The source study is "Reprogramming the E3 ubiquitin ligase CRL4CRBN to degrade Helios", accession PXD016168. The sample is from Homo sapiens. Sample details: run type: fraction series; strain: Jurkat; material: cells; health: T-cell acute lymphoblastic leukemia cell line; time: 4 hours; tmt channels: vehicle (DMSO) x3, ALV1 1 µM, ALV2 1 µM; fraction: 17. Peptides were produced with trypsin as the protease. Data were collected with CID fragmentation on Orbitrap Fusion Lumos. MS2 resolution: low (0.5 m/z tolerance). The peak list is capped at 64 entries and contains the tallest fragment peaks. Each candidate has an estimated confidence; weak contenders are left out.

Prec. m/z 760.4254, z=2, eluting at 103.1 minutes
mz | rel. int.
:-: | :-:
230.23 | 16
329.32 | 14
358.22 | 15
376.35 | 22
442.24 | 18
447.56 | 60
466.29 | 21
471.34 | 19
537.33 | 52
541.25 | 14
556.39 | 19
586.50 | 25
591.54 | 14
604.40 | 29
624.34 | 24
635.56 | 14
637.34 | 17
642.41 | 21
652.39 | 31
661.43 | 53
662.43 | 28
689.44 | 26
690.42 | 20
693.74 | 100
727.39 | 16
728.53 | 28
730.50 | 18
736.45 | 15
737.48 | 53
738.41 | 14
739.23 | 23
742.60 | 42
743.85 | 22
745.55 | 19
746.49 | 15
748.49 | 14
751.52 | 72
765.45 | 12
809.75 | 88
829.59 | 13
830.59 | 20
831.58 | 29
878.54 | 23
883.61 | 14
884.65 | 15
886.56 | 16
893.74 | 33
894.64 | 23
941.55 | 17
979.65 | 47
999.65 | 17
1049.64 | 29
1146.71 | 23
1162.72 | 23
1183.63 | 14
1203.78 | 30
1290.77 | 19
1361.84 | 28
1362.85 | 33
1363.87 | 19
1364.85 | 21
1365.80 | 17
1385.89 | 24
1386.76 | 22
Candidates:
- [TMT6plex]-QIGGGDIAVFASR (90%)
Modified residues: a TMT 6/10/11-plex tag on the N-terminus
Chemical formula: C64[13C]4H111N18[15N]O20
Calculated mass: 1518.8357 Da
Share of listed intensity explained: 14%
From protein: Prickle planar cell polarity protein 3 (PRICKLE3, O43900)
Protein's organism: Homo sapiens
Precursor neutral mass: 1518.836 Da
Order taken from the database: D6-A8, V9-R13
Marked peaks:
358.22  b1
471.34  b2
624.34  b5-H2O
642.41  b5
751.52  prec-H2O++
878.54  y8
941.55  b8
1049.64  y11
1162.72  y12